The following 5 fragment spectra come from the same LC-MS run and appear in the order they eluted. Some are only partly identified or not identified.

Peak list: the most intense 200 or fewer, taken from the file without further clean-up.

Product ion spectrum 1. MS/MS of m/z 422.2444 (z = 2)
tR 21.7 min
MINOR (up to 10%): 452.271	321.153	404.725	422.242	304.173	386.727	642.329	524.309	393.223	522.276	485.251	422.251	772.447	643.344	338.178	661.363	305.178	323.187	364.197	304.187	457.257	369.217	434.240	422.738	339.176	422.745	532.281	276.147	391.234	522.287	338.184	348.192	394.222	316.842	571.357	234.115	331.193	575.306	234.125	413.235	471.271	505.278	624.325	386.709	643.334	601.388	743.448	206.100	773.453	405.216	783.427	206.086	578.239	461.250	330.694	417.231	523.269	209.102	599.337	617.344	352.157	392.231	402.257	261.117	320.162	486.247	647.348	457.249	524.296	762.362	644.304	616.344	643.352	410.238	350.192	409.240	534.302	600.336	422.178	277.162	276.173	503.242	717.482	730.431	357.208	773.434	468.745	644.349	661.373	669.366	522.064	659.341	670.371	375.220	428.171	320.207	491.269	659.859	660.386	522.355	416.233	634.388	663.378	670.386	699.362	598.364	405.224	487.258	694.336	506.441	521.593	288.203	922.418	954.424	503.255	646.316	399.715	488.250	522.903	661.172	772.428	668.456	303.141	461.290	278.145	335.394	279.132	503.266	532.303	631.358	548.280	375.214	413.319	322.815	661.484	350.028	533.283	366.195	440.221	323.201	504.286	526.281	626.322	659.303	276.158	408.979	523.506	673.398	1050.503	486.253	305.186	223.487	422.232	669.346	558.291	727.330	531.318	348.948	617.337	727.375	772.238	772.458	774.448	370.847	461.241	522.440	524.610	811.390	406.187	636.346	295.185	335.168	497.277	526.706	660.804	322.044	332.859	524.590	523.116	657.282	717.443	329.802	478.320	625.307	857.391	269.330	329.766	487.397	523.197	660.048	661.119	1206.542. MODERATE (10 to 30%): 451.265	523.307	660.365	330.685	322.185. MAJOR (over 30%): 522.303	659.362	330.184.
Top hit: ALHAIYR
Estimated confidence: very high, 99%
Mods: none; Matched intensity: 67%
Peak labels:
338.184: y2
451.265: y3
522.303: y4
659.362: y5
330.184: y5 2+
772.447: y6
386.727: y6 2+
322.185: b3
393.223: b4
669.366: b6
321.153: y2-NH3
434.240: y3-NH3
505.278: y4-NH3
642.329: y5-NH3
304.173: b3-H2O
375.214: b4-H2O
413.235: precursor-H2O 2+
422.242: precursor 2+
209.102: int(HA)
348.192: int(AIY)
485.251: int(HAIY)
305.178: b3-H2O iso1
323.187: b3 iso1
330.685: y5 2+ iso1
422.745: precursor 2+ iso1
452.271: y3 iso1
486.253: int(HAIY) iso1
643.334: y5-NH3 iso1
660.365: y5 iso1
773.453: y6 iso1

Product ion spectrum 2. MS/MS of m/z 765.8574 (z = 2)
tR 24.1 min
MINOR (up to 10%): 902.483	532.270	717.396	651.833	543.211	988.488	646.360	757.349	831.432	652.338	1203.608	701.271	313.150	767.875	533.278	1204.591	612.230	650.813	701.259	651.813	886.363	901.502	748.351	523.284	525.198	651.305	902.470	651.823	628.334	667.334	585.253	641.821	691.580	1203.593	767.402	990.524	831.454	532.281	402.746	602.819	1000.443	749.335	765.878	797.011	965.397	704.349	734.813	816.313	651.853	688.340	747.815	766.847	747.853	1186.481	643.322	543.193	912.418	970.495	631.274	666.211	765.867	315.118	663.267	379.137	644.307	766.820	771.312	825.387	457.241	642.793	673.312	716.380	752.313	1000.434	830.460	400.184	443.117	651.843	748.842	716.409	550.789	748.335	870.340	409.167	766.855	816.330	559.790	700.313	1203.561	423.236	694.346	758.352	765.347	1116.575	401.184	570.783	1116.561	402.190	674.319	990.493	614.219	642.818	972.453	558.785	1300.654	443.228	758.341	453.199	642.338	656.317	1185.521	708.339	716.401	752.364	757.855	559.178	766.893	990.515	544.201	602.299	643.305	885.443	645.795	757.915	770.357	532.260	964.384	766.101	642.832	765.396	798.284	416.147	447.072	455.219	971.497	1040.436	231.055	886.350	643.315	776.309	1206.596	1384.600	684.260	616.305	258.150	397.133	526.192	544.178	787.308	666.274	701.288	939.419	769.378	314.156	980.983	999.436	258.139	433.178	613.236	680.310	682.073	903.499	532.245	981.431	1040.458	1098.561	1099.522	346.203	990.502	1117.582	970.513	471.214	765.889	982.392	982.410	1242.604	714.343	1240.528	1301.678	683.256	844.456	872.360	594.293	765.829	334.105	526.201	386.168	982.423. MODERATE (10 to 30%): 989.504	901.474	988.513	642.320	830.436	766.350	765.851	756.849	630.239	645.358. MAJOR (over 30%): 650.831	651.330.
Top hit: DDPSQSANALGEAQK
Estimated confidence: moderate, 75%
Peak labels:
346.203: y3
532.270: y5
645.358: y6
716.401: y7
830.436: y8
901.474: y9
988.513: y10
1116.561: y11
558.785: y11 2+
1203.593: y12
602.299: y12 2+
1300.654: y13
650.831: y13 2+
708.339: y14 2+
543.211: b5
630.239: b6
701.271: b7
886.363: b9
999.436: b10
1185.521: b12
1384.600: b14
258.150: y2-NH3
457.241: y4-H2O
628.334: y6-NH3
970.495: y10-H2O
1098.561: y11-H2O
1099.522: y11-NH3
641.821: y13-H2O 2+
642.320: y13-NH3 2+
397.133: b4-H2O
525.198: b5-H2O
612.230: b6-H2O
683.256: b7-H2O
684.260: b7-NH3
798.284: b8-NH3
981.431: b10-H2O
982.410: b10-NH3
756.849: precursor-H2O 2+
313.150: int(PSQ)
386.168: int(GEAQ)
400.184: int(PSQS)
314.156: int(PSQ) iso1
526.201: b5-H2O iso1
533.278: y5 iso1
613.236: b6-H2O iso1
642.818: y13-NH3 2+ iso1
643.315: y13-NH3 2+ iso2
646.360: y6 iso1
651.330: y13 2+ iso1
651.833: y13 2+ iso2
652.338: y13 2+ iso3
757.349: precursor-H2O 2+ iso1
757.855: precursor-H2O 2+ iso2
758.352: precursor-H2O 2+ iso3
831.432: y8 iso1
902.470: y9 iso1
902.483: y9 iso1
971.497: y10-H2O iso1
1204.591: y12 iso1

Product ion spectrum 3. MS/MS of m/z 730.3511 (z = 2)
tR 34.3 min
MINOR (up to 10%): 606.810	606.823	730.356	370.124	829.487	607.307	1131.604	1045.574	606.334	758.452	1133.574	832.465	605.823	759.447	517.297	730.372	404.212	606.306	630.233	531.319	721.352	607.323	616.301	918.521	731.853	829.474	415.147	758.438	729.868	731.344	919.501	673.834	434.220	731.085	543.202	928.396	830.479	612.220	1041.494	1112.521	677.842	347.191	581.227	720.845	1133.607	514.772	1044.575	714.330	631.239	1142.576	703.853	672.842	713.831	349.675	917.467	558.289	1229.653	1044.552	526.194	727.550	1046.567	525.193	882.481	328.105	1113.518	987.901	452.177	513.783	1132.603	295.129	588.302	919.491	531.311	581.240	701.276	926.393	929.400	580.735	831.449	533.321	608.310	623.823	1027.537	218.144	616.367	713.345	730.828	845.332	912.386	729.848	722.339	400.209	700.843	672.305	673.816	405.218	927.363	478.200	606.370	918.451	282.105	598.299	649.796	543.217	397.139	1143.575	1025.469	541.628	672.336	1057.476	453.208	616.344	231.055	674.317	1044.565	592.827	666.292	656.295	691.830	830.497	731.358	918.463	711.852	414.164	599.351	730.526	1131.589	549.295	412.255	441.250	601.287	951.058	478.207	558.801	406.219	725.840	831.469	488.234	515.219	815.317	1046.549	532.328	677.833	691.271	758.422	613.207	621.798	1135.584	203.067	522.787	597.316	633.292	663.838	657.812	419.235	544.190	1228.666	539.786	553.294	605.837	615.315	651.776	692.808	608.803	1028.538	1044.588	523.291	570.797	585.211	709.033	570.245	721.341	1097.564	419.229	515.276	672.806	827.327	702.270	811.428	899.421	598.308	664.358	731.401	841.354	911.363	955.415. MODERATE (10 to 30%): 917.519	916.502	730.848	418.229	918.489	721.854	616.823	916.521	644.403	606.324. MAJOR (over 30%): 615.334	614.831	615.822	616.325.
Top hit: DDPSQSANLLAEAK at M+1
Estimated confidence: high, 90%
Mods: none; Matched intensity: 41%
Peak labels:
347.191: y3
418.229: y4
531.311: y5
644.403: y6
758.438: y7
829.474: y8
916.502: y9
1044.565: y10
522.787: y10 2+
1131.604: y11
1228.666: y12
614.831: y12 2+
672.336: y13 2+
415.147: b4
543.202: b5
630.233: b6
701.276: b7
815.317: b8
928.396: b9
1041.494: b10
1112.521: b11
1027.537: y10-NH3
513.783: y10-H2O 2+
605.823: y12-H2O 2+
606.324: y12-NH3 2+
663.838: y13-NH3 2+
397.139: b4-H2O
525.193: b5-H2O
612.220: b6-H2O
613.207: b6-NH3
911.363: b9-NH3
203.067: a2
720.845: precursor-H2O 2+
721.352: precursor-NH3 2+
412.255: int(ANLL)
419.229: y4 iso1
419.235: y4 iso1
523.291: y10 2+ iso1
526.194: b5-H2O iso1
615.334: y12 2+ iso1
631.239: b6 iso1
672.842: y13 2+ iso1
721.341: precursor-H2O 2+ iso1
721.854: precursor-NH3 2+ iso1
759.447: y7 iso1
830.479: y8 iso1
929.400: b9 iso1
1028.538: y10-NH3 iso1
1045.574: y10 iso1
1113.518: b11 iso1
1132.603: y11 iso1
1133.607: y11 iso2

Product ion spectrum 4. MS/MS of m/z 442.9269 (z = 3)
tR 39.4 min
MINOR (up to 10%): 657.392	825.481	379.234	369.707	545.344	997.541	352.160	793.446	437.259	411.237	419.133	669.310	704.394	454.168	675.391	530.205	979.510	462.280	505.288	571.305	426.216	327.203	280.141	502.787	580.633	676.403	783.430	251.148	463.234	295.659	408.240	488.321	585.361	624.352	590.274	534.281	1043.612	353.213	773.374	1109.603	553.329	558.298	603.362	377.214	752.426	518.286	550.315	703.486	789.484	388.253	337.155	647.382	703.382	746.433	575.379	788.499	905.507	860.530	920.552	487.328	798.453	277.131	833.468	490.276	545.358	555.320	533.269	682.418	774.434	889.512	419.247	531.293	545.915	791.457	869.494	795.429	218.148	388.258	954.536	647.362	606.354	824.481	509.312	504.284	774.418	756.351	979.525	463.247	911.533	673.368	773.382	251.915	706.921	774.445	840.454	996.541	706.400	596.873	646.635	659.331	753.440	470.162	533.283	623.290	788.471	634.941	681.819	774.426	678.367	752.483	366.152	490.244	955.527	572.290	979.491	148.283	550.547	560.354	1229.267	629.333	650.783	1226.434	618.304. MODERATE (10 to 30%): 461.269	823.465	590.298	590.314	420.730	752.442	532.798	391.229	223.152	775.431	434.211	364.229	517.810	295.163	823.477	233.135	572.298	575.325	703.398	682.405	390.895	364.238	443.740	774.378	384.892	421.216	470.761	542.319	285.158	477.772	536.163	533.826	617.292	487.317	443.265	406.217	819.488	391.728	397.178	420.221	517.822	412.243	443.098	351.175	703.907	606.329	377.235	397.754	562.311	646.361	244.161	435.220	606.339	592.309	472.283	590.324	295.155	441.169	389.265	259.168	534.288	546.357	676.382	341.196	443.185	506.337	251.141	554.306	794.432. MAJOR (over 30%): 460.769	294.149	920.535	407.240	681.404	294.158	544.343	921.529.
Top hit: [+43.0058]-LHIPAAHGVGIAK
Estimated confidence: high, 90%
Mods: carbamylation on the N-terminus; Matched intensity: 31%
Peak labels:
218.148: y2
388.253: y4
487.317: y5
244.161: y5 2+
544.343: y6
681.404: y7
752.442: y8
823.477: y9
412.243: y9 2+
920.535: y10
460.769: y10 2+
390.895: y12 3+
294.158: b2
407.240: b3
504.284: b4
575.325: b5
646.361: b6
783.430: b7
840.454: b8
420.730: b8 2+
996.541: b10
1109.603: b11
555.320: b11 2+
437.259: precursor-NH3 3+
280.141: int(AAH)
327.203: int(GVGI)
351.175: int(HGVG)
434.211: int(PAAHG)
533.283: int(PAAHGV)
391.229: y12 3+ iso1
408.240: b3 iso1
461.269: y10 2+ iso1
488.321: y5 iso1
545.344: y6 iso1
647.362: b6 iso1
682.405: y7 iso1
753.440: y8 iso1
824.481: y9 iso1

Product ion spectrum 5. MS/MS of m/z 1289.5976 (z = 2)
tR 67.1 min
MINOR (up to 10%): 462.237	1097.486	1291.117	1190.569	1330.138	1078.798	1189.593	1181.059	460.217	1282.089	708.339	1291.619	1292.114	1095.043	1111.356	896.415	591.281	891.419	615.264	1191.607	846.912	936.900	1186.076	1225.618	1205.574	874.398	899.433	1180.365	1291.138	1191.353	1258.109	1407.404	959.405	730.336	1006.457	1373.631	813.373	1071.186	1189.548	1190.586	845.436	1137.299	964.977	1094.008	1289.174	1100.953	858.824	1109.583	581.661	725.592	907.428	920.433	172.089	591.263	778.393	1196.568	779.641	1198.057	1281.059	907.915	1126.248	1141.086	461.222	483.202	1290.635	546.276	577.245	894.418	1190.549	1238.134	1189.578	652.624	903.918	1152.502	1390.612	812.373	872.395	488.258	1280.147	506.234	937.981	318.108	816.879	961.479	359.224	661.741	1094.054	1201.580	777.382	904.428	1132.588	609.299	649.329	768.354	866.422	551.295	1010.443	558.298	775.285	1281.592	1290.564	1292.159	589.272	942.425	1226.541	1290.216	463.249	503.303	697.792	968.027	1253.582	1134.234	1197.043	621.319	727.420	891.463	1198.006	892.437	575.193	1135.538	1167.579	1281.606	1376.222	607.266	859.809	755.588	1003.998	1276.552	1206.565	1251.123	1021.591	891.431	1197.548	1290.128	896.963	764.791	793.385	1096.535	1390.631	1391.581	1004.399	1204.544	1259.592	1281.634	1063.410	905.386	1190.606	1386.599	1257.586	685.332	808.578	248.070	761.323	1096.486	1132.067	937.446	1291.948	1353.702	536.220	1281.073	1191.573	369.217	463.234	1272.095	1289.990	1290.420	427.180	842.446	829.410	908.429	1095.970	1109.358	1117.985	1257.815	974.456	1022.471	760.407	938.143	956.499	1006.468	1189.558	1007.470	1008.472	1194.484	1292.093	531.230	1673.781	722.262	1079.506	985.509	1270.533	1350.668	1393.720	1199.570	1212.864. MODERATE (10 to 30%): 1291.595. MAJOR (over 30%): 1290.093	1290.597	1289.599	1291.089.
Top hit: SVSLTC[+57.0215]M[+15.9949]INGFYPSDISVEWEK
Estimated confidence: very low, 20%
Not ruled out: SVSLTC[+57.0215]MINGFYP[+15.9949]SDISVEWEK - very low, 15%
Peak labels (first sequence):
462.237: y3
591.281: y4
777.382: y6
1189.578: y10
892.437: y15 2+
1096.486: y18 2+
1022.471: b9
369.217: b4-H2O
1289.599: precursor 2+
1290.093: precursor 2+ iso1

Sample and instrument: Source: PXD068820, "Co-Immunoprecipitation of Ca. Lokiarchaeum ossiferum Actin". Derived from Candidatus Lokiarchaeum ossiferum. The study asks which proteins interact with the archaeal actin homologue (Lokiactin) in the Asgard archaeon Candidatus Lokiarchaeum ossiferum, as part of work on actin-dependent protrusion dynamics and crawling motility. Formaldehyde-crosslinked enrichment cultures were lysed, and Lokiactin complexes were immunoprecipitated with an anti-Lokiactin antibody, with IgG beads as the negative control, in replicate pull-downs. Mild formaldehyde crosslinking, detergent lysis, anti-Lokiactin or IgG magnetic-bead IP; on-bead LysC/trypsin digestion, C18 StageTips; nanoLC (Aurora C18, 60 min gradient) on timsTOF HT in DDA-PASEF mode; FragPipe label-free quantification. Conditions of this sample: material: formaldehyde-crosslinked cell lysate; treatment: anti-Lokiactin antibody pull-down; extract: immunoprecipitation, on-bead digest. Peptides were produced with trypsin as the protease. Run on timsTOF HT.